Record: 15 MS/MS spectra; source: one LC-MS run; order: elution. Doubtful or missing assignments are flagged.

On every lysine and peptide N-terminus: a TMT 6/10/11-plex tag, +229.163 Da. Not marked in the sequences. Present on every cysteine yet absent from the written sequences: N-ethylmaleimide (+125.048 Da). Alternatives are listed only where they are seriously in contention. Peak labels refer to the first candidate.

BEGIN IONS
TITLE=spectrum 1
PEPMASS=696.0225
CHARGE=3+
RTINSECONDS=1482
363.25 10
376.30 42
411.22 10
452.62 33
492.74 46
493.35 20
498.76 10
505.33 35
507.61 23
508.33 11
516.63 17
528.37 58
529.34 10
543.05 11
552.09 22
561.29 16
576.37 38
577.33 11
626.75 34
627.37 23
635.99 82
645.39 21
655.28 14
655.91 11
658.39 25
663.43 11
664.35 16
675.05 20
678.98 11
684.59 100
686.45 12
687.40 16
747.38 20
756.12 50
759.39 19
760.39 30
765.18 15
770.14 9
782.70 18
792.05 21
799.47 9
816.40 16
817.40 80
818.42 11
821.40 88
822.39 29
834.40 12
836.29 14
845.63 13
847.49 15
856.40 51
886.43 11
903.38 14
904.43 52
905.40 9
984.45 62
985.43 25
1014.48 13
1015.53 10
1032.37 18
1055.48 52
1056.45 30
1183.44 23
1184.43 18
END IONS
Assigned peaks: no ion series assigned
Proposed sequence: none found

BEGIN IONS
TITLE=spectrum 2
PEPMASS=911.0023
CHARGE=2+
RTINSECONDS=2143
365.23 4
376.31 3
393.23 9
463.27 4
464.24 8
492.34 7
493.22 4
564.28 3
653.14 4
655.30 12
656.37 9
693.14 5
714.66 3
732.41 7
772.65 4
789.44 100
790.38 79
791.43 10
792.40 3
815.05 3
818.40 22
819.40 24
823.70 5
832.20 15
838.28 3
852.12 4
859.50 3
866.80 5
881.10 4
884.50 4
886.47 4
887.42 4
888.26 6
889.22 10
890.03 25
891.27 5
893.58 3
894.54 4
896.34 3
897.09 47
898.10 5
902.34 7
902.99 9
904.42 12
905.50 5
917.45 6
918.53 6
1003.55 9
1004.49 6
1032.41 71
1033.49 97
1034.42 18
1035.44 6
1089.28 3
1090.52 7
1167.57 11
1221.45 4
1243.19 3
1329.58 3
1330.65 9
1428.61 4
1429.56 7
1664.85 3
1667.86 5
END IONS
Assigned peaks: 365.23 a1+, 376.31 y1+, 393.23 b1+, 463.27 y2+, 464.24 a2+, 492.34 b2+, 564.28 y3+, 655.30 b3+, 732.41 y5+, 789.44 y6+, 818.40 b4+, 886.47 y7-H2O+, 887.42 y7-NH3+, 904.42 y7+, 905.50 y7+ iso1, 917.45 b5+, 1003.55 y8+, 1032.41 b6+, 1329.58 y10+, 1330.65 a10+, 1428.61 b11-NH3+
Proposed sequence: YVYYVN[Deamidated]GPATSK
Conf.: 0.99
Modifications: deamidation on N6
Monoisotopic mass: 1819.9762 Da
Bond coverage: 10 of 11

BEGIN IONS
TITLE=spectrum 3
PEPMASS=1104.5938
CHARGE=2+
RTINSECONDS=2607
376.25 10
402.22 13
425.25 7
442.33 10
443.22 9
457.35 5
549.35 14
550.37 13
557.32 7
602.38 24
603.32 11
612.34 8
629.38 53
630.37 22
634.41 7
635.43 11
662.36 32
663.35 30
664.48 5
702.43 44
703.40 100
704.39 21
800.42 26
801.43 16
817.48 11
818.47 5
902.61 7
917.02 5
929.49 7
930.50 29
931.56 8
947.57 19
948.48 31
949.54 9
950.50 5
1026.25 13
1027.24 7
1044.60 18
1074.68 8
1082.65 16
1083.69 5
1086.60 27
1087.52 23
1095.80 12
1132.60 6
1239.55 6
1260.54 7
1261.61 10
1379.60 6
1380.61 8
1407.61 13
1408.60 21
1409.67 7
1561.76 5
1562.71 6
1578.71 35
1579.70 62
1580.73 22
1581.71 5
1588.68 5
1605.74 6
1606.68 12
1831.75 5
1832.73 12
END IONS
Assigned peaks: 376.25 y1+, 457.35 b2+, 602.38 y3+, 603.32 y3+ iso1, 612.34 b4-NH3+, 629.38 b4+, 630.37 b4+ iso1, 703.40 y4+, 704.39 y4+ iso1, 800.42 y5+, 801.43 y5+ iso1, 929.49 y6-H2O+, 930.50 y6-NH3+, 931.56 y6-NH3+ iso1, 947.57 y6+, 1132.60 b8+, 1260.54 b9+, 1379.60 a10+, 1407.61 b10+, 1561.76 y11-NH3+, 1562.71 y11-NH3+ iso1, 1578.71 y11+, 1588.68 b12-NH3+, 1605.74 b12+, 1831.75 b14+
Proposed sequence: ARGDGPWYQFPTPEK selected as M+1
Conf.: 0.98
Modifications: only the fixed ones
Monoisotopic mass: 2206.1577 Da
Bond coverage: 8 of 14

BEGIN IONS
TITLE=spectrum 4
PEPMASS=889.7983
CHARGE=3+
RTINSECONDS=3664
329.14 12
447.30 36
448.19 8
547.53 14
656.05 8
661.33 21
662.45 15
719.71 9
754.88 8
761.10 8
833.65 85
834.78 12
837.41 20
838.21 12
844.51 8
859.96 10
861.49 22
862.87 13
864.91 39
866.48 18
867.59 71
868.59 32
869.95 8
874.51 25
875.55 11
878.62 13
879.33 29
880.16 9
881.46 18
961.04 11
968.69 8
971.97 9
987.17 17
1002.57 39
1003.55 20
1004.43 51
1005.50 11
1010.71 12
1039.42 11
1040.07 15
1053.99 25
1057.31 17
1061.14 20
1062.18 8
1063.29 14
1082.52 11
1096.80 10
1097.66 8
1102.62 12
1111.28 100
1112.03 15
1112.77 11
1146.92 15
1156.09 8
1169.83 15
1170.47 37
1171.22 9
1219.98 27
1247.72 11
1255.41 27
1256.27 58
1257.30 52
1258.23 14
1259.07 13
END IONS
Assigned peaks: 329.14 b1+, 447.30 y2+, 448.19 y2+ iso1, 547.53 b3+, 661.33 b4+, 719.71 y10++, 833.65 y11++, 1002.57 b7+, 1003.55 b7+ iso1, 1004.43 y14++, 1053.99 b15++, 1061.14 y15++, 1096.80 y16++, 1111.28 b16++, 1146.92 b17++, 1170.47 y17++
Proposed sequence: VFANPEDCAGFGKGEN[Deamidated]AK
Conf.: 0.80

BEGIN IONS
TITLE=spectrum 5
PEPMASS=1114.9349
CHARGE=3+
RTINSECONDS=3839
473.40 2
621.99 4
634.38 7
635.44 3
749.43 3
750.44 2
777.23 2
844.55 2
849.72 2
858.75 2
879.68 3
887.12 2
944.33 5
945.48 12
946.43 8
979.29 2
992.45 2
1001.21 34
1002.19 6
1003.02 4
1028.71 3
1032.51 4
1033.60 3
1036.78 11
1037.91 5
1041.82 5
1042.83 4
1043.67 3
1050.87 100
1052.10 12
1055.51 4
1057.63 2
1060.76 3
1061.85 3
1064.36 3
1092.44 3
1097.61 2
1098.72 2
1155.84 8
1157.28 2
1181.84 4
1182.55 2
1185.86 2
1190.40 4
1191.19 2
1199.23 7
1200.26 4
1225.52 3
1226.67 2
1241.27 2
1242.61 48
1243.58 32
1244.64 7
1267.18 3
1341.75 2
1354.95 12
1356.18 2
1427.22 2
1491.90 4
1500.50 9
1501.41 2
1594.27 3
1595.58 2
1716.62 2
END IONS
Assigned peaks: 621.99 y10++, 634.38 y4+, 635.44 y4+ iso1, 749.43 y5+, 750.44 y5+ iso1, 945.48 y7+, 946.43 y7+ iso1, 1001.21 b13++, 1032.51 y8+, 1033.60 y8+ iso1, 1050.87 b14++, 1055.51 b5+, 1155.84 b16++, 1199.23 b17++, 1242.61 y10+, 1243.58 y10+ iso1, 1341.75 y11+, 1354.95 b20++, 1500.50 y23++
Proposed sequence: LPEKEPACTYGNNVPLSPVDGSNK selected as M+1
Conf.: 0.95
Modifications: only the fixed ones
Monoisotopic mass: 3340.7582 Da
Bond coverage: 8 of 23

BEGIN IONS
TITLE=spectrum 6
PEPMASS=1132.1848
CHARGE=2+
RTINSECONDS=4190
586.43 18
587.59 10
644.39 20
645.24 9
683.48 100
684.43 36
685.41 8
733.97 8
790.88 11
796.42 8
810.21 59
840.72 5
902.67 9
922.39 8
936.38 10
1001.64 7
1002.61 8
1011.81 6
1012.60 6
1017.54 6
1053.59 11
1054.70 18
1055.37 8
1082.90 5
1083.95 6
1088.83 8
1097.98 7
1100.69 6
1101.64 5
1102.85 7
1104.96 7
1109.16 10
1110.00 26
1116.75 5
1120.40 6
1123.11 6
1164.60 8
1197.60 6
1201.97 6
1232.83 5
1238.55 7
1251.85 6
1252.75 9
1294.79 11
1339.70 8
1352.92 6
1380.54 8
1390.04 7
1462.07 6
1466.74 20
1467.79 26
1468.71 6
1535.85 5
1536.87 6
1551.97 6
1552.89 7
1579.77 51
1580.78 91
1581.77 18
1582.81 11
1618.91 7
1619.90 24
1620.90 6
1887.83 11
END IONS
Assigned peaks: 586.43 y3+, 644.39 b3+, 645.24 b3+ iso1, 683.48 y4+, 684.43 y4+ iso1, 796.42 y5+, 810.21 y10++, 1001.64 b4+, 1164.60 b5+, 1251.85 b6+, 1466.74 b8+, 1551.97 a9+, 1579.77 b9+, 1618.91 y10+
Proposed sequence: WIDKYSSQLPPLK selected as M+1
Conf.: 0.98
Modifications: only the fixed ones
Monoisotopic mass: 2261.3392 Da
Bond coverage: 7 of 12

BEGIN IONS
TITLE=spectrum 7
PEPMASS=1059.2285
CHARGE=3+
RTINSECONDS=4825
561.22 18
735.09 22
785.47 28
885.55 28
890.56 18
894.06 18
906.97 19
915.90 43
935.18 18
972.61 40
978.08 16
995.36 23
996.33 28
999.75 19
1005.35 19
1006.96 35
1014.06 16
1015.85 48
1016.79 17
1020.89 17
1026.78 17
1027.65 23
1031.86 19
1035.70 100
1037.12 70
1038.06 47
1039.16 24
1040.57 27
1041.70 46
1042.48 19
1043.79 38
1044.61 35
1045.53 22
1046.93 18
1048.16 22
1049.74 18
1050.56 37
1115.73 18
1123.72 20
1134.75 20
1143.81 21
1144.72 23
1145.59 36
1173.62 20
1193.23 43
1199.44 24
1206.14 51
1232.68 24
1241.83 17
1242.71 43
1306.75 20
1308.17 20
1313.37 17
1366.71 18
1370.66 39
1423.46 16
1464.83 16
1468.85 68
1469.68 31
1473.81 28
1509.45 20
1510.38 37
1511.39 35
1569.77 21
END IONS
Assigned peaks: 561.22 y5+, 890.56 y8+, 906.97 b12-H2O++, 915.90 b12++, 972.61 b13++, 1015.85 b14++, 1040.57 y10-H2O+, 1050.56 b15-H2O++, 1115.73 y19++, 1134.75 b17-H2O++, 1143.81 b17++, 1145.59 y11+, 1193.23 b18++, 1232.68 y12+, 1242.71 b19++, 1308.17 b20++, 1366.71 y23++, 1423.46 y24++
Proposed sequence: TITSQWKEED[Dehydrated]ATLSSPAVVMPTMGR
Conf.: 0.10
Also possible: TITSQWKEEDAT[Dehydrated]LSSPAVVMPTMGR [0.10]; TITSQWKE[Dehydrated]EDATLSSPAVVMPTMGR [0.05]; TITSQWKEE[Dehydrated]DATLSSPAVVMPTMGR [0.05]

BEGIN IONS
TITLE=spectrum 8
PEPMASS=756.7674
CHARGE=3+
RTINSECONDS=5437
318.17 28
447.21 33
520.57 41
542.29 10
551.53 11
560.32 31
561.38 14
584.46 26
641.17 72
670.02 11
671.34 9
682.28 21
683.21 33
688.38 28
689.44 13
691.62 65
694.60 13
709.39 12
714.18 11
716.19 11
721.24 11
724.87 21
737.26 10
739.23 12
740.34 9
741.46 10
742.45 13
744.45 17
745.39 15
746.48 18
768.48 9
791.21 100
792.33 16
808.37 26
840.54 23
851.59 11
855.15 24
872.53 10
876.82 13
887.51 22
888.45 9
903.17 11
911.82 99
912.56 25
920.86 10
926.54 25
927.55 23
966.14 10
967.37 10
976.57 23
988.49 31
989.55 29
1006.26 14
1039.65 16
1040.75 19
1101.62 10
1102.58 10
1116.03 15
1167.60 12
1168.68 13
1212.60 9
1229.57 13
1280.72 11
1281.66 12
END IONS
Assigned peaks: 318.17 y2+, 447.21 y3+, 520.57 b8++, 542.29 y4-H2O+ or y9-H2O++, 551.53 y9++, 560.32 y4+, 561.38 y4+ iso1, 584.46 b4+ or b9++, 641.17 b10++, 671.34 y5-NH3+, 688.38 y5+, 689.44 y5+ iso1, 691.62 b11++, 746.48 b12-H2O++, 791.21 b13++, 855.15 b14++, 887.51 y7+, 888.45 y7+ iso1, 911.82 b15++, 926.54 b7+, 988.49 y8+, 1039.65 b8+, 1101.62 y9+, 1167.60 b9+, 1212.60 y10-NH3+, 1229.57 y10+, 1280.72 b10+
Proposed sequence: IIGAVDQIQLTQAQLEE[Methyl]R
Conf.: 0.60
Also possible: IIGAVDQIQLTQAQLE[Methyl]ER [0.20]; IIGAVDQIQLTQAQLEER[Methyl] [0.10]

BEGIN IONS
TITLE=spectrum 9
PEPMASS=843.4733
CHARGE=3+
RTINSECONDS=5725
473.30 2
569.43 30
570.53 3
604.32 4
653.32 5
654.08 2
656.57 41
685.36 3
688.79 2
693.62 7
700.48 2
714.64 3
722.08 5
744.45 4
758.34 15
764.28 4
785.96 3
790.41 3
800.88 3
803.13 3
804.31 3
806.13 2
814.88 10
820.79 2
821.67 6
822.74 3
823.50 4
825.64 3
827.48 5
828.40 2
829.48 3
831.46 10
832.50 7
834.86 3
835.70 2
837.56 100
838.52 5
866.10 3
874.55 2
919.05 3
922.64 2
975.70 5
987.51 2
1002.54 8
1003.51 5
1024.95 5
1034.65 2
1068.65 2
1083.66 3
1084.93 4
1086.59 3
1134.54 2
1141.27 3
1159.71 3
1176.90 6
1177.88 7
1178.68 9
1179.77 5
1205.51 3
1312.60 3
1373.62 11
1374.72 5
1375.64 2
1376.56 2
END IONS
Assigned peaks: 758.34 y4-NH3+, 827.48 b6+, 837.56 p-H2O+++
Proposed sequence: QVTPDGESDEVGVIPSKRR selected as M+1
Conf.: 0.45

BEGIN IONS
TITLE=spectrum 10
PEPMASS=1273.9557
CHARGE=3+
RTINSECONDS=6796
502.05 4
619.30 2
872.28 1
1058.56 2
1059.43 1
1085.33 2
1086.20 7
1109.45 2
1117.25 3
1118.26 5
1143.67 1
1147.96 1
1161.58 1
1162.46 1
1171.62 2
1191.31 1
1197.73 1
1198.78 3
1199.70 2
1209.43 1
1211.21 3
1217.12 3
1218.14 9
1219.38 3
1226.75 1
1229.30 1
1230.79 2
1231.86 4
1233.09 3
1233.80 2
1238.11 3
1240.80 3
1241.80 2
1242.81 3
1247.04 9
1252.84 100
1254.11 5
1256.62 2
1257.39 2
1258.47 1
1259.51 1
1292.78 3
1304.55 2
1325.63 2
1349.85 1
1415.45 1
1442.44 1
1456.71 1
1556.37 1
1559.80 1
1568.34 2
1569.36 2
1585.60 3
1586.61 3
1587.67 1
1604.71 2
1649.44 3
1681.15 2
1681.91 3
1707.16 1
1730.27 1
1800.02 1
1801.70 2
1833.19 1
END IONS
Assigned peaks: 1171.62 b7+, 1585.60 b11+, 1586.61 b11+ iso1
Proposed sequence: NDYSYWLSTPEPM[Oxidation]PMSMAPISGDNIRPFISR selected as M+2
Conf.: 0.25
Also possible: NDYSYWLSTPEPMPMSM[Oxidation]APISGDNIRPFISR selected as M+2 [0.25]; NDYSYWLSTPEPMPM[Oxidation]SMAPISGDNIRPFISR selected as M+2 [0.25]

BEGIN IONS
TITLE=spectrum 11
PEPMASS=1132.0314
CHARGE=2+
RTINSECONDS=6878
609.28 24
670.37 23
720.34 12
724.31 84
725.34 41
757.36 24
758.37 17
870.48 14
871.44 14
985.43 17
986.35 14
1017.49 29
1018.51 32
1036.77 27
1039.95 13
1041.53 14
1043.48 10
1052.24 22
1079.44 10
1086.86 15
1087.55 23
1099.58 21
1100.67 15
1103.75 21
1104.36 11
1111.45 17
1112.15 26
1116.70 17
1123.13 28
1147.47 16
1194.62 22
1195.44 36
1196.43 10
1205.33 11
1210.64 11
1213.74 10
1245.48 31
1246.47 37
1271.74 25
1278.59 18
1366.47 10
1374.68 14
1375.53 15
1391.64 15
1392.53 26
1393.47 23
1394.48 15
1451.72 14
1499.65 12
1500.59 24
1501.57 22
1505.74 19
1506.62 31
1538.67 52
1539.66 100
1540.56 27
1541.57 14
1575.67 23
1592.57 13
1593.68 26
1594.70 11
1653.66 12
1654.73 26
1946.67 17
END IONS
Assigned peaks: 609.28 b3+, 670.37 y5+, 724.31 b4+, 725.34 b4+ iso1, 757.36 y6+, 870.48 y7+, 871.44 b5+, 985.43 b6+, 986.35 b6+ iso1, 1017.49 y8+, 1099.58 b7-NH3+, 1100.67 b7-NH3+ iso1, 1245.48 b8+, 1375.53 b9-NH3+, 1391.64 y11+, 1392.53 b9+, 1393.47 b9+ iso1, 1505.74 b10+, 1538.67 y12+, 1575.67 b11-NH3+, 1592.57 b11+, 1653.66 y13+
Proposed sequence: SYEDFNMEFLSPCGLR selected as M+1
Conf.: 0.99
Modifications: only the fixed ones
Monoisotopic mass: 2261.0336 Da
Bond coverage: 8 of 15

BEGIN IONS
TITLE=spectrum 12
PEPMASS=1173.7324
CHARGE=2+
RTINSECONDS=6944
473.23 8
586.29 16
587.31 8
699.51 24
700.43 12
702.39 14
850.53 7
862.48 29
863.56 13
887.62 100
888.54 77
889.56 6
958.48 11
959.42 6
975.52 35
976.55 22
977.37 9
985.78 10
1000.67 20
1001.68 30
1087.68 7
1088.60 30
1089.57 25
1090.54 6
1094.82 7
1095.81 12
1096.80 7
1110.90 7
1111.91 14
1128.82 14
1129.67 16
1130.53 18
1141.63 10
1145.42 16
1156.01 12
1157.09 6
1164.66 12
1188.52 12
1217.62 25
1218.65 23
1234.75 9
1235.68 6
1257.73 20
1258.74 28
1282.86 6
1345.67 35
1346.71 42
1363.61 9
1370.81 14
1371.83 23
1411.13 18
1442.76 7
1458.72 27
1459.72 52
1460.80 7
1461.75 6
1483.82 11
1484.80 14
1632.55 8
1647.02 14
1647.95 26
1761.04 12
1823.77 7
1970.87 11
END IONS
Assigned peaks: 473.23 b2+, 586.29 b3+, 587.31 b3+ iso1, 699.51 b4+, 700.43 b4+ iso1, 862.48 b5+, 863.56 b5+ iso1, 887.62 y4+, 958.48 b6-NH3+, 959.42 b6-NH3+ iso1, 975.52 b6+, 976.55 b6+ iso1, 985.78 b13++, 1000.67 y5+, 1088.60 b7+, 1089.57 b7+ iso1, 1128.82 y6+, 1217.62 b8+, 1218.65 b8+ iso1, 1257.73 y7+, 1345.67 b9+, 1370.81 y8+, 1458.72 b10+, 1483.82 y9+, 1647.02 y10+
Proposed sequence: DQLIYLLEQLPGKK selected as M+1
Conf.: 0.95
Modifications: only the fixed ones
Monoisotopic mass: 2344.4339 Da
Bond coverage: 10 of 13

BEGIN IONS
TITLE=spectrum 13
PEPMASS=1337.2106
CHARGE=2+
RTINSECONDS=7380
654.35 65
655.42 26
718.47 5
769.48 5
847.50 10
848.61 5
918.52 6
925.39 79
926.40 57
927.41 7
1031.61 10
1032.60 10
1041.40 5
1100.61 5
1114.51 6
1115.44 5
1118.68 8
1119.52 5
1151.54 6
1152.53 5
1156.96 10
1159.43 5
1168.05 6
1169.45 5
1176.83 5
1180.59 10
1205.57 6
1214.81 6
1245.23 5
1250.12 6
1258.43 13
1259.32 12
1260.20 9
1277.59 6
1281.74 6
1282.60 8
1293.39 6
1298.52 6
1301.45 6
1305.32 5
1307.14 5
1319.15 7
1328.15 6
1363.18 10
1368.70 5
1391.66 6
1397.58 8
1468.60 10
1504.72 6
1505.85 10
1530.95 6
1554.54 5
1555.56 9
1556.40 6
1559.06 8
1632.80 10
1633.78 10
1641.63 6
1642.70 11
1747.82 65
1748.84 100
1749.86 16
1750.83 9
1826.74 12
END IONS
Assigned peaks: 718.47 b2+, 847.50 b3+, 848.61 b3+ iso1, 918.52 b4+, 1031.61 b5+, 1041.40 y9+, 1100.61 b6-H2O+, 1118.68 b6+, 1119.52 b6+ iso1, 1151.54 y10-H2O+, 1156.96 y18++, 1169.45 y10+, 1205.57 b7+, 1282.60 y11+, 1328.15 p-H2O++, 1391.66 b8+, 1468.60 y12+, 1504.72 b9+, 1555.56 y13+, 1556.40 y13+ iso1, 1632.80 b10+, 1633.78 b10+ iso1, 1642.70 y14+, 1747.82 b11+, 1826.74 y16+
Proposed sequence: MKEALSSWLQDGVDGFQ[Deamidated]FR
Conf.: 0.65
Also possible: MKEALSSWLQ[Deamidated]DGVDGFQFR [0.20]; MKEALSSWLQDGVDGFQFR selected as M+1 [0.05]

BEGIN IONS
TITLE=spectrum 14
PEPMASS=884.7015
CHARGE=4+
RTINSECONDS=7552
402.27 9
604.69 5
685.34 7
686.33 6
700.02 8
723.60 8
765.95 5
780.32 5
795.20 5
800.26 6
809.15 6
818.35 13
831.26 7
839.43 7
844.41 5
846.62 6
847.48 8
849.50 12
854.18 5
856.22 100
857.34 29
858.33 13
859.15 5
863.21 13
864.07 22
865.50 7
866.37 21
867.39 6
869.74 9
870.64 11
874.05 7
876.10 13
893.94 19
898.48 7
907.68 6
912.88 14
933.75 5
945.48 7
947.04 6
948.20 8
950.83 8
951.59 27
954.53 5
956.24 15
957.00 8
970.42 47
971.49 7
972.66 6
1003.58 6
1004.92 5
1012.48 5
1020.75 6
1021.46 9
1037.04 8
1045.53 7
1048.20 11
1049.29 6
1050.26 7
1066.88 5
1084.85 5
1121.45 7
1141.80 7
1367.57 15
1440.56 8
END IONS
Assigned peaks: 685.34 y5+, 700.02 b15+++, 800.26 y6+, 818.35 b19+++, 856.22 b20+++, 912.88 b22+++, 950.83 b23+++, 956.24 b14++, 970.42 y8+, 971.49 y8+ iso1, 1367.57 y12+
Proposed sequence: LLHSPHQNVCEQAVWALGNIIGDGPQCR selected as M+1
Conf.: 0.90
Modifications: only the fixed ones
Monoisotopic mass: 3533.7499 Da
Bond coverage: 7 of 27

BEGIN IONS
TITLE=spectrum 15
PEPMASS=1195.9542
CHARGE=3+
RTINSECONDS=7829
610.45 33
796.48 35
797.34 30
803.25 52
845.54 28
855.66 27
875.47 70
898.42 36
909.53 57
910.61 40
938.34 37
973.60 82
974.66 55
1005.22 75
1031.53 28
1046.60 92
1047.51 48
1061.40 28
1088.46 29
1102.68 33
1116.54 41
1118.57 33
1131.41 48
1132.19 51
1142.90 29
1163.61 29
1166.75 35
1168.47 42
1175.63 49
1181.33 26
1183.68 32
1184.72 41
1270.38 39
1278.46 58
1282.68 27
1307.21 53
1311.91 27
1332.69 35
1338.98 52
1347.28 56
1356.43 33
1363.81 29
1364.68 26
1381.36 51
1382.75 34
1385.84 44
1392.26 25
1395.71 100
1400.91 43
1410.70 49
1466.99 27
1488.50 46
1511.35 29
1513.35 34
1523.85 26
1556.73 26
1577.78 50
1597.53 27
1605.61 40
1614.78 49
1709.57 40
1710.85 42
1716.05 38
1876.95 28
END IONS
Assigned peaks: 610.45 y3+, 796.48 y4+, 845.54 y11++, 875.47 b6+, 909.53 y5+, 910.61 y5+ iso1, 938.34 y13++, 1005.22 b17++, 1031.53 b8+, 1046.60 y6+, 1047.51 y6+ iso1, 1088.46 b9+, 1175.63 y17++, 1183.68 y7+, 1270.38 b21++, 1282.68 y8+, 1338.98 b22++, 1382.75 b11+, 1488.50 b24++, 1513.35 y24++, 1523.85 b25++, 1556.73 y25++, 1614.78 y26++, 1710.85 b14+
Proposed sequence: QDSN[Deamidated]EAVGGFFSQIGQLYMVHHLWAYK selected as M+1
Conf.: 0.60
Also possible: Q[Deamidated]DSNEAVGGFFSQIGQLYMVHHLWAYK selected as M+1 [0.15]; QDSNEAVGGFFSQIGQLYMVHHLWAYK selected as M+2 [0.05]

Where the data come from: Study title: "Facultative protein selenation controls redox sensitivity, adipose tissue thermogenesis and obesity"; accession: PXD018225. Source organism: Mus musculus. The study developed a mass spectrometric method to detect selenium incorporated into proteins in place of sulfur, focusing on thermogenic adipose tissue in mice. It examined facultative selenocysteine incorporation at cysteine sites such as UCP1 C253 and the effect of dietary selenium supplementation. The sample was digested using trypsin. Run on LTQ Orbitrap Velos, fragmented with CID. Low-resolution MS/MS; allow 0.5 m/z on fragment masses.